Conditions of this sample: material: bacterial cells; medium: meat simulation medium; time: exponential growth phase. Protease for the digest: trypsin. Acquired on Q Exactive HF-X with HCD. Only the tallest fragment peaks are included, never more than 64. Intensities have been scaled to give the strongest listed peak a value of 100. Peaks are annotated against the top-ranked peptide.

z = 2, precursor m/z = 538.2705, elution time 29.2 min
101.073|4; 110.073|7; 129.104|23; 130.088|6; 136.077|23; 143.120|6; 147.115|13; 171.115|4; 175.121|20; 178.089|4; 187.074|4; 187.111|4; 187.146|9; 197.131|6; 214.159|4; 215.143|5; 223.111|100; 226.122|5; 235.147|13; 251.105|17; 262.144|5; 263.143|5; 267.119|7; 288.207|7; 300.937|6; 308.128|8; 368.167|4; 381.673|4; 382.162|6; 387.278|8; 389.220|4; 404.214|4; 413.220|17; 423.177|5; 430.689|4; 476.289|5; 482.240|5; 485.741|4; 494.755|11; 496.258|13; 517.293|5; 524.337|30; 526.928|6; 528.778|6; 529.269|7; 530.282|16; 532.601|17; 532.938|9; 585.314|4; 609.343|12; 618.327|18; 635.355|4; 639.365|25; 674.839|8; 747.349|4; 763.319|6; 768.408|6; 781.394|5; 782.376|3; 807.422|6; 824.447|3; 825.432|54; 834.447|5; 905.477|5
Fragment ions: {"110.07": "imm. H", "136.08": "imm. Y", "175.12": "y1", "187.07": "internal GE", "223.11": "a2", "251.11": "b2", "288.21": "y2", "308.13": "b3", "387.28": "y3", "404.21": "y7-H2O 2+", "413.22": "y7 2+", "494.76": "y8 2+", "524.34": "y4", "529.27": "precursor-H2O 2+", "639.37": "y5", "768.41": "y6", "807.42": "y7-H2O", "825.43": "y7"}
ID: SYGEN[Deamidated]HVLR (99%)
Formula: C46H70N14O16; Theoretical neutral mass: 1074.5094 Da; Precursor mass error: +15.8 ppm; Bond coverage: 8 of 8; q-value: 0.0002; Residues the ladder does not order: none